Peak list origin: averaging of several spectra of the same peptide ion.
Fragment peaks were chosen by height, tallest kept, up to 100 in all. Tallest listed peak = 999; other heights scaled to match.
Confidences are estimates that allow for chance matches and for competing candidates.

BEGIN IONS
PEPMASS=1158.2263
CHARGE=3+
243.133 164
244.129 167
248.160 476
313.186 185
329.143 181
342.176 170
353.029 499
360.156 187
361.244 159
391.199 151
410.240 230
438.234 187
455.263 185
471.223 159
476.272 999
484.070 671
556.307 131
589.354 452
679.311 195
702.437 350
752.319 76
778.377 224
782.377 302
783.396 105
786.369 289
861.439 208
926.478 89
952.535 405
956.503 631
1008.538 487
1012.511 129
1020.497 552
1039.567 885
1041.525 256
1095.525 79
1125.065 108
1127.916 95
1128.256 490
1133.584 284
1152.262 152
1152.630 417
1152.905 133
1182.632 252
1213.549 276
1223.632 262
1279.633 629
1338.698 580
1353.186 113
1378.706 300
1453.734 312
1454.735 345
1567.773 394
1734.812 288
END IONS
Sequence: GGLNLTN[Deamidated]EELAQTFTEWNN[Deamidated]GELSSYLIDITK
Certainty: leaning, 65%
Other possibilities: GGLNLTNEELAQTFTEWN[Deamidated]N[Deamidated]GELSSYLIDITK (doubtful, 20%)
Localization is not certain.
Labelled peaks (top candidate): 248.160 (y2+) | 361.244 (y3+) | 476.272 (y4+) | 589.354 (y5+) | 702.437 (y6+) | 952.535 (y8+) | 1039.567 (y9+) | 1152.630 (y10+) | 1338.698 (y12+) | 1453.734 (y13+) | 1567.773 (y14+) | 342.176 (b4+) | 455.263 (b5+) | 556.307 (b6+) | 438.234 (b5-NH3+) | 782.377 (b8-H2O+) | 1095.525 (b11-H2O+) | 243.133 (internal EL) | 313.186 (internal LAQ) | 1454.735 (y13+ M+1)

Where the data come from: Source organism: Escherichia coli. MS2 fragmentation method: HCD.